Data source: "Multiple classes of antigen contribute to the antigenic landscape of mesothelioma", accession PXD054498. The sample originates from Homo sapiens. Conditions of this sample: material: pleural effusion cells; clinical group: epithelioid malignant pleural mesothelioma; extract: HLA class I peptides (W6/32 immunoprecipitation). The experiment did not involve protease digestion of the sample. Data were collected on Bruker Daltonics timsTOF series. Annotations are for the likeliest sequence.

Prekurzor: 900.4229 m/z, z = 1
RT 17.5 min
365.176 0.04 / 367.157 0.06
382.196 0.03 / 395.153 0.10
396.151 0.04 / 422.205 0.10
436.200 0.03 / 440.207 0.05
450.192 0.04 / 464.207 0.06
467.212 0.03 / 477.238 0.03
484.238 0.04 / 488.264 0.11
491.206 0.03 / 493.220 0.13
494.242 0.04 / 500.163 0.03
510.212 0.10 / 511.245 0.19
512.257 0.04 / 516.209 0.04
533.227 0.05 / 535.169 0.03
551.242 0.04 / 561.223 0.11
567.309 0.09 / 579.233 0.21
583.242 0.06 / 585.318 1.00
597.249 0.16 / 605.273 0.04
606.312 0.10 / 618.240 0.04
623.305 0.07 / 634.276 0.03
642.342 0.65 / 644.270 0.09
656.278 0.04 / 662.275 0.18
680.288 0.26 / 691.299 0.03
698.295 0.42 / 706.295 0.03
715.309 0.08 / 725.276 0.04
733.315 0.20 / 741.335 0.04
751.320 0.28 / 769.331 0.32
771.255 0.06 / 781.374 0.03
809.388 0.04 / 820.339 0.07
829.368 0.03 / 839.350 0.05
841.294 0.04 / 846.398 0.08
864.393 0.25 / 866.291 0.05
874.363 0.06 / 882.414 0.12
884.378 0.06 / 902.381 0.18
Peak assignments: 488.26 = y5+ | 585.32 = y6+ +P | 642.34 = y7+ +G | 510.21 = b5+ | 597.25 = b6+ +S | 698.30 = b7+ +T | 769.33 = b8+ +A | 567.31 = y6-H2O+ | 395.15 = b4-H2O+ | 579.23 = b6-H2O+ | 680.29 = b7-H2O+ | 751.32 = b8-H2O+ | 741.34 = a8+ | 882.41 = prec-H2O+ | 396.15 = b4-H2O+ M+1
Call: EEGPPSTAI (99%)
Modifications: none | Molecular formula: C38H61N9O16 | Matched intensity: 54% | Backbone bonds with an ion: 7 of 8 | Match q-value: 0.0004 | Protein: Microtubule-associated protein 1A (MAP1A, P78559) | Location: 565-573 | Precursor neutral mass: 899.416 Da